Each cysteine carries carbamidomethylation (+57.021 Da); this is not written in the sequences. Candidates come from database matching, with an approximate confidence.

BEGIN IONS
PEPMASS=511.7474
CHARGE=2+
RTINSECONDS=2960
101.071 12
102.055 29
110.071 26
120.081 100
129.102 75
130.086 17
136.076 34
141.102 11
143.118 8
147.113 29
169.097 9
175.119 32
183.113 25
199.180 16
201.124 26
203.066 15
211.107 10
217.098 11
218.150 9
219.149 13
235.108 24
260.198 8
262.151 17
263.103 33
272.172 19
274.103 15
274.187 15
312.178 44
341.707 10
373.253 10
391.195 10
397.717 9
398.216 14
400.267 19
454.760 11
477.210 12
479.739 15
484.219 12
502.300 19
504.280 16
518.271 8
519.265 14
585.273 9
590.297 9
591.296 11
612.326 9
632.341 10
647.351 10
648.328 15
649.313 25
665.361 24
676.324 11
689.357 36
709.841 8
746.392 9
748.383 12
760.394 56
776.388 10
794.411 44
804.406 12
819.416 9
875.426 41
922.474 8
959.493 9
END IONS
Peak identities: y1 at 175.12, y2 at 262.15, y3 at 391.20, y4 at 504.28, y5 at 632.34, y6 at 689.36, y7 at 760.39, y8 at 875.43, b2 at 263.10, a2 at 235.11, Imm-Q at 101.07, Imm-E at 102.06, Imm-F at 120.08
Call: FDAGQLESR
Conf.: very high
Competing matches: none
Modifications: none
Molecular formula: C43H67N13O16
Mass error: -2.6 ppm
Explained intensity: 33%
Bonds covered: 8 of 8
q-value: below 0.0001
Organism: Bacteroides intestinalis
Neutral mass: 1021.480 Da
Order taken from the database: none

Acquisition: Enzyme: trypsin. Fragmentation was carried out by HCD, with Orbitrap Exploris 480 as the instrument.